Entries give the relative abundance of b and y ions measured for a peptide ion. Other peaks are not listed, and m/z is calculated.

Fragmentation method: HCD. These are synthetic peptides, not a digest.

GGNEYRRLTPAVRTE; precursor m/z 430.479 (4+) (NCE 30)
115.0502,11 b2
148.0604,28 y1
229.0931,1 b3
249.1081,8 y2
336.6874,10 y6++
349.8492,8 b9+++
405.2092,44 y3
417.2043,4 b7++
454.5931,21 y11+++
473.7463,8 b8++
490.9357,7 b13+++
497.6073,15 y12+++
504.2776,82 y4
524.2701,85 b9++
524.6182,9 b14+++
535.6216,100 y13+++
554.6288,84 y14+++
575.3148,33 y5
608.3151,27 b11++
672.3675,16 y6
773.4152,2 y7

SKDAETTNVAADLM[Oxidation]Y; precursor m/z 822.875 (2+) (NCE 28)
182.0812,5 y1
216.1343,10 b2
329.1166,100 y2
331.1612,5 b3
402.1983,8 b4
424.1932,2 b8++
442.2006,21 y3
473.7274,10 b9++
509.2460,9 b10++
531.2409,17 b5
544.7646,5 b11++
557.2276,3 y4
602.2780,31 b12++
628.2647,7 y5
632.2886,12 b6
658.8201,4 b13++
699.3018,15 y6
732.3378,6 b14++
733.3363,9 b7
798.3702,3 y7
847.3792,14 b8
912.4131,2 y8
946.4476,39 b9
1017.4847,20 b10
1088.5219,19 b11
1114.5085,2 y10
1203.5488,50 b12
1316.6328,19 b13

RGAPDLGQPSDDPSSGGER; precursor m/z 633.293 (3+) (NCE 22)
175.1190,1 y1
285.1670,2 b3
305.6690,6 b6++
334.1797,16 b7++
345.1643,12 y7++
361.1830,1 y3
398.2090,9 b8++
402.6778,2 y8++
418.2045,2 y4
446.7354,1 b9++
460.1912,1 y9++
490.2514,2 b10++
497.2467,11 b5
503.7072,1 y10++
505.2365,2 y5
547.7649,1 b11++
552.2336,100 y11++
592.2686,2 y6
605.2784,2 b12++
610.3307,20 b6
616.2629,2 y12++
644.7736,1 y13++
653.8047,1 b13++
667.3522,10 b7
689.3213,17 y7
697.3207,1 b14++
701.3157,1 y14++
795.4108,57 b8
804.3483,5 y8
919.3752,6 y9
979.4955,1 b10
1006.4072,4 y10
1094.5225,1 b11
1103.4600,27 y11
1209.5494,2 b12

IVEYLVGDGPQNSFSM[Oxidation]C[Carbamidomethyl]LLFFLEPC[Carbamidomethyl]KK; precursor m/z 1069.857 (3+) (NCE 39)
147.1128,4 y1
213.1598,58 b2
275.2078,18 y2
342.2024,46 b3
435.2384,15 y3
461.2468,1 y7++
505.2657,20 b4
532.2912,100 y4
618.3497,4 b5
661.3338,13 y5
774.4178,10 y6
921.4863,14 y7
1068.5547,10 y8
1181.6387,7 y9
1294.7228,2 y10
1454.7534,3 y11
1688.8209,2 y13

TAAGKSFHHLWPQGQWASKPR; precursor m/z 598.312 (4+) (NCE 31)
173.0921,49 b2
175.1190,7 y1
244.1292,9 b3
244.1530,4 y4++
272.1717,27 y2
279.6715,12 y5++
301.1506,4 b4
372.7112,21 y6++
385.5403,4 y10+++
400.2667,10 y3
465.2512,6 y8++
469.2356,22 b9++
487.2987,75 y4
506.9249,3 b14+++
525.7776,21 b10++
529.2805,6 y9++
530.9478,9 y13+++
558.3358,86 y5
577.8069,100 y10++
611.6375,3 b16+++
618.8173,46 b11++
654.6675,6 y16+++
663.3461,4 b7
667.3436,11 b12++
670.8466,39 y11++
697.3659,4 y17+++
716.3730,14 y18+++
727.3886,11 y12++
731.3729,16 b13++
740.0521,27 y19+++
744.4152,66 y6
759.8837,16 b14++
795.9180,14 y13++
800.4050,21 b8
823.9130,38 b15++
864.4475,3 y14++
872.4737,5 y7
929.4952,27 y8
937.4639,7 b9
952.4712,4 b17++
1050.5480,7 b10
1057.5537,4 y9
1154.6066,20 y10
1236.6272,16 b11

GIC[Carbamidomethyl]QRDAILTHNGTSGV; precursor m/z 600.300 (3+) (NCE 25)
118.0863,42 y1
171.1128,19 b2
175.1077,78 y2
262.1397,20 y3
457.7293,14 b8++
514.2713,11 b9++
690.3461,19 b12++
718.8568,25 b13++
734.8788,44 y14++
769.3806,58 b14++
772.3584,39 y8
801.3672,43 b7
812.8967,46 b15++
814.8941,93 y15++
841.4073,100 b16++
885.4424,37 y9
914.4512,46 b8

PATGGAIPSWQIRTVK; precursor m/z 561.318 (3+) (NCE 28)
147.1128,12 y1
169.0972,68 b2
246.1812,1 y2
270.1448,20 b3
308.7107,1 y5++
327.1663,4 b4
347.2289,2 y3
372.7400,1 y6++
384.1878,2 b5
455.2249,23 b6
465.7796,7 y7++
503.3300,5 y4
509.2956,1 y8++
557.8220,81 y9++
568.3090,20 b7
614.3641,9 y10++
616.4141,8 y5
649.8826,4 y11++
678.3933,13 y12++
706.9041,40 y13++
718.8859,3 b14++
744.4727,9 y6
752.3937,3 b9
757.4279,100 y14++
768.4201,4 b15++
792.9465,41 y15++
930.5519,4 y7
1017.5840,5 y8
1114.6367,41 y9
1227.7208,1 y10

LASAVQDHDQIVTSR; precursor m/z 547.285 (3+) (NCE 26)
175.1190,3 y1
185.1284,20 b2
262.1510,1 y2
272.1605,3 b3
343.1976,1 b4
363.1987,3 y3
462.2671,6 y4
478.2514,2 y8++
535.7649,3 y9++
575.3511,2 y5
599.7942,10 y10++
649.3284,18 y11++
684.8469,14 y12++
685.3515,11 b7
703.4097,2 y6
728.3630,100 y13++
763.8815,33 y14++
818.4366,2 y7
955.4955,2 y8
1070.5225,2 y9
1198.5811,1 y10

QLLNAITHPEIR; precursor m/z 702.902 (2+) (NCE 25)
175.1190,62 y1
242.1499,80 b2
288.2030,49 y2
355.2340,40 b3
469.2769,12 b4
514.2984,100 y4
525.7881,20 y9++
540.3140,21 b5
582.3302,65 y10++
651.3573,66 y5
653.3981,13 b6
752.4050,93 y6
865.4890,76 y7
891.5047,26 b8
936.5261,34 y8
1050.5691,71 y9
1163.6531,50 y10

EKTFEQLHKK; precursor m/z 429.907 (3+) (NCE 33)
147.1128,100 y1
258.1448,18 b2
275.2078,48 y2
391.7296,7 y6++
412.2667,41 y3
465.2638,18 y7++
515.7877,40 y8++
525.3508,21 y4
571.3036,12 b9++
653.4093,17 y5
782.4519,28 y6

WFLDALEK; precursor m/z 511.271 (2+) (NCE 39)
147.1128,100 y1
276.1554,60 y2
334.1550,18 b2
389.2395,54 y3
460.2766,67 y4
575.3035,99 y5
688.3876,60 y6
835.4560,35 y7

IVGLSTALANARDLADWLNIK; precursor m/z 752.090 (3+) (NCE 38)
147.1128,53 y1
213.1598,83 b2
244.1656,1 y4++
260.1969,43 y2
270.1812,100 b3
374.2398,55 y3
383.2653,1 b4
430.2372,7 y7++
470.2973,5 b5
487.3239,18 y4
657.8619,1 y11++
673.4032,28 y5
714.8834,3 y12++
750.4019,7 y13++
788.4301,4 y6
806.9439,8 y14++
842.4625,9 y15++
859.4672,3 y7
884.4730,4 b17++
892.9863,8 y16++
936.5023,18 y17++
972.5513,4 y8
1021.5551,13 y19++
1071.0894,2 y20++
1087.5782,3 y9
1243.6793,1 y10
1314.7164,3 y11
1428.7594,3 y12
1499.7965,8 y13
1612.8806,6 y14

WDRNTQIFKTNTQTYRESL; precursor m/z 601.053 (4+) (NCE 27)
132.1019,100 y1
219.1339,3 y2
337.1562,8 b5++
401.1855,17 b6++
448.7273,5 y7++
496.5878,7 y12+++
502.5880,10 b12+++
504.2776,31 y4
572.2576,4 b4
595.3093,21 b9++
667.3409,31 y5
670.8439,10 y11++
685.3449,9 b16+++
702.8546,7 b11++
739.0416,15 y18+++
744.3781,33 y12++
753.3784,12 b12++
757.3698,15 b18+++
768.3887,75 y6
800.9201,20 y13++
801.3638,21 b6
896.4472,10 y7
914.4479,7 b7
915.4733,6 y15++
1061.5164,6 b8

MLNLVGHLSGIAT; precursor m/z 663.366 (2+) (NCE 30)
120.0655,67 y1
191.1026,89 y2
245.1318,56 b2
359.1747,85 b3
472.2588,28 b4
511.7762,12 b10++
561.3243,2 y6
568.3182,3 b11++
571.3272,8 b5
603.8368,2 b12++
698.3832,6 y7
755.4046,28 y8
765.4076,19 b7
854.4730,25 y9
878.4917,28 b8
965.5237,20 b9
967.5571,12 y10
1022.5452,100 b10
1081.6000,30 y11
1135.6293,73 b11
1194.6841,5 y12
1206.6664,17 b12